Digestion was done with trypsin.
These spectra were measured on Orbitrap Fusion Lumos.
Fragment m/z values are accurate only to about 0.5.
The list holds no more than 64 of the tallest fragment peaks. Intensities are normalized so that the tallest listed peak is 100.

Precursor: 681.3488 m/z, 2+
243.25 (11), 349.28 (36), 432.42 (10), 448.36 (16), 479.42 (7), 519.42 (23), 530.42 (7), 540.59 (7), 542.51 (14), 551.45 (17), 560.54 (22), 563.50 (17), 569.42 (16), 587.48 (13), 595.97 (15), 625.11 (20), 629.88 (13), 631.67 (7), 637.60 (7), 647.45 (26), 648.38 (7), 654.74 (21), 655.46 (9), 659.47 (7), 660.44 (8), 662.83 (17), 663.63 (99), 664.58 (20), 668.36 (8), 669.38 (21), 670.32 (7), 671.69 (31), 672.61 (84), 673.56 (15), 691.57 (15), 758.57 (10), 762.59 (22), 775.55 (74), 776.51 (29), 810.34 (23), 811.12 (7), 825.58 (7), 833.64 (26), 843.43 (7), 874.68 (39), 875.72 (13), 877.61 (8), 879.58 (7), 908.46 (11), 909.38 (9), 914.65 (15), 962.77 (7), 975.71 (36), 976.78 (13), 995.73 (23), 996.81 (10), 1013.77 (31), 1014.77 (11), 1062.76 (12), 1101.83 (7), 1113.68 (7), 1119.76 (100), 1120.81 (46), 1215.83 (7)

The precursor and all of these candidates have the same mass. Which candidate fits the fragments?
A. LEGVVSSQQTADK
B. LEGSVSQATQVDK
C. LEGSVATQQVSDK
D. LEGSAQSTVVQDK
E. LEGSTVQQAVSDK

LEGSTVQQAVSDK, choice E.

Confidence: confident, 99%
Fragment matches: 243.25 [b2]; 349.28 [y3]; 448.36 [y4]; 479.42 [y9-H2O++]; 519.42 [y5]; 560.54 [y11++]; 569.42 [b6-H2O]; 587.48 [b6]; 625.11 [y12++]; 647.45 [y6]; 648.38 [y6 13C]; 672.61 [parent-H2O++]; 758.57 [y7-NH3]; 775.55 [y7]; 776.51 [y7 13C]; 825.58 [b8-H2O]; 843.43 [b8]; 874.68 [y8]; 875.72 [y8 13C]; 914.65 [b9]; 975.71 [y9]; 976.78 [y9 13C]; 995.73 [b10-H2O]; 996.81 [b10-H2O 13C]; 1013.77 [b10]; 1014.77 [b10 13C]; 1062.76 [y10]; 1101.83 [y11-H2O]; 1119.76 [y11]; 1120.81 [y11 13C]; 1215.83 [b12]